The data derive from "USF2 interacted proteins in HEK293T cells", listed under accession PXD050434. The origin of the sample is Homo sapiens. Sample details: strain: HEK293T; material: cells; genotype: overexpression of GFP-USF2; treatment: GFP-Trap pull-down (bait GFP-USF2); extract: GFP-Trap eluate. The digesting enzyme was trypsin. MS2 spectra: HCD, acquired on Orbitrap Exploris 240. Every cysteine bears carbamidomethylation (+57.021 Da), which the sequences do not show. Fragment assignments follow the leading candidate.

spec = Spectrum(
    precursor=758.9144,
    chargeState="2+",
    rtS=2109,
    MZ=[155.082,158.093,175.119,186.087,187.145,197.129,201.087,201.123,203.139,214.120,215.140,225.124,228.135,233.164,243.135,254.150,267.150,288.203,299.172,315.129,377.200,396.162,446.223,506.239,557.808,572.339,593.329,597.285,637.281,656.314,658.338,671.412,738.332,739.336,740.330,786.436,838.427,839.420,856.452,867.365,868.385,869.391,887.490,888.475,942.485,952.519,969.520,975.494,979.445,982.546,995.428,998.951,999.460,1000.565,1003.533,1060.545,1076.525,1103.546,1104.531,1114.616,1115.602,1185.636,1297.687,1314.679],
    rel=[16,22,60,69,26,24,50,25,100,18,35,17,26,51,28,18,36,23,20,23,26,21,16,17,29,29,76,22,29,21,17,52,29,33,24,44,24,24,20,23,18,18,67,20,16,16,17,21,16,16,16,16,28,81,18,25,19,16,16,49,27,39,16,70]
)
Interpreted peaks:
mz,ion
203.139,y2 +LA
572.339,b5
671.412,b6 +V
786.436,b7 +D
887.490,b8 +T
1000.565,b9 +L
1114.616,b10 +N
557.808,b10++
1185.636,b11 +A
593.329,b11++
1314.679,b12 +E
982.546,b9-H2O
299.172,int. LNA
315.129,int. NAE
Proposed peptide: KTTLQVDTLNAELA
Conf.: high, 99%
Modifications: none | Precursor mass error: -0.1 ppm | Backbone bonds with an ion: 8 of 13 | From protein: Myosin-10 (MYH10, P35580) | Position in protein: 1761-1774 | Neutral mass: 1515.814 Da